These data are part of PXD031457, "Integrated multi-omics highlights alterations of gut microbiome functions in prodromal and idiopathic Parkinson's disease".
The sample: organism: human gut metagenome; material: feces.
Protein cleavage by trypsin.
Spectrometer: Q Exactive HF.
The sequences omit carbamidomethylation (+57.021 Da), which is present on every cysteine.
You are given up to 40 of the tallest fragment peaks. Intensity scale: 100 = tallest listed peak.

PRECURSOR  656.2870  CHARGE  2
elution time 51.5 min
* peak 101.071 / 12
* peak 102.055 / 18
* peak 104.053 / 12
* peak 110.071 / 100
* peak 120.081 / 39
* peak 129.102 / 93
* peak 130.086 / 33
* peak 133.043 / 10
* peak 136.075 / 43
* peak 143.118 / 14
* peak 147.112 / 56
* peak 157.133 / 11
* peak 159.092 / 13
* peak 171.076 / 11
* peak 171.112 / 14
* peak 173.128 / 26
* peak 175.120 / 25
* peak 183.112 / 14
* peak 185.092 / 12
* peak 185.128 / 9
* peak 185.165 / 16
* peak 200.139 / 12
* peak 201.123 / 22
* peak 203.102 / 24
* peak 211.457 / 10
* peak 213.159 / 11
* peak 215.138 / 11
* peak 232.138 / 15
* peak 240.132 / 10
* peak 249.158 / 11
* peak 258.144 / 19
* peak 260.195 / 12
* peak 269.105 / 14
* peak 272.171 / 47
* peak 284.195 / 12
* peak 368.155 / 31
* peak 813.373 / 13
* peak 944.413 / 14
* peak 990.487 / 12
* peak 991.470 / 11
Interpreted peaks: 147.112 y1; 813.373 y6; 944.413 y7; 368.155 b3; 129.102 y1-H2O; 130.086 y1-NH3; 258.144 y2-H2O; 203.102 a2; 102.055 imm. E; 104.053 imm. M; 110.071 imm. H; 120.081 imm. F
Suggested sequence: TEHMFFENEK
Probability correct: 0.90
Other possibilities: none
Modified residues: none
Calculated mass: 1310.5601 Da
Precursor mass error: -0.5 ppm
Intensity explained: 51%
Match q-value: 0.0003
Precursor neutral mass: 1310.559 Da